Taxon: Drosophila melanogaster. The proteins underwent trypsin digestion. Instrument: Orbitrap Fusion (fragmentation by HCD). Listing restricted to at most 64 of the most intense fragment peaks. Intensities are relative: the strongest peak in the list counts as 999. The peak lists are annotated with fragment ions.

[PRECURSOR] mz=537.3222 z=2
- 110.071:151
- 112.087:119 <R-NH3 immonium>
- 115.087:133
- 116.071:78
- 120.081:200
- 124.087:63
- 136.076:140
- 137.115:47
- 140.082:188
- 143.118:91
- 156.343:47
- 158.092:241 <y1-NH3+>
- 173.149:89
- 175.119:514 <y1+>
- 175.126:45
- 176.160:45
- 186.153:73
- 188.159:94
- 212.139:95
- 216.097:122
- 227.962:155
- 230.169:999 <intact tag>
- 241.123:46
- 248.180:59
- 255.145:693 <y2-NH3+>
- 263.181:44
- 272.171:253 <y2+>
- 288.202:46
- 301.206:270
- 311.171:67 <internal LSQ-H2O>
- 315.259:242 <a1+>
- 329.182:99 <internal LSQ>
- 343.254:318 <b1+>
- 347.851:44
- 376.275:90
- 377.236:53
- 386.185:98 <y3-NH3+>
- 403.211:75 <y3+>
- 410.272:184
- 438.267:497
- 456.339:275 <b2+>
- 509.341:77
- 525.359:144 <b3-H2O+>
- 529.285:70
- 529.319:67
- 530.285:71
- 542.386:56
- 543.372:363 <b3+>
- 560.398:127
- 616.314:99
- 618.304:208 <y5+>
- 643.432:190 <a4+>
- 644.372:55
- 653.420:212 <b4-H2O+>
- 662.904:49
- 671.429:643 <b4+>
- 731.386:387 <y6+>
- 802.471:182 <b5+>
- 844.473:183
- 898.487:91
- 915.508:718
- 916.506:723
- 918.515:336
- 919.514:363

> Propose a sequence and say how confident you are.
[+229.1629]-ILSQMPR (very strong, 99%)

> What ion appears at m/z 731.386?
The signal at m/z 731.386 is annotated y6+: the last 6 residues (LSQMPR), charge 1+.

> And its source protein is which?
Protein clueless (clu, A1ZAB5), residues 899 to 905; the same sequence is also encoded elsewhere (other genes: 1).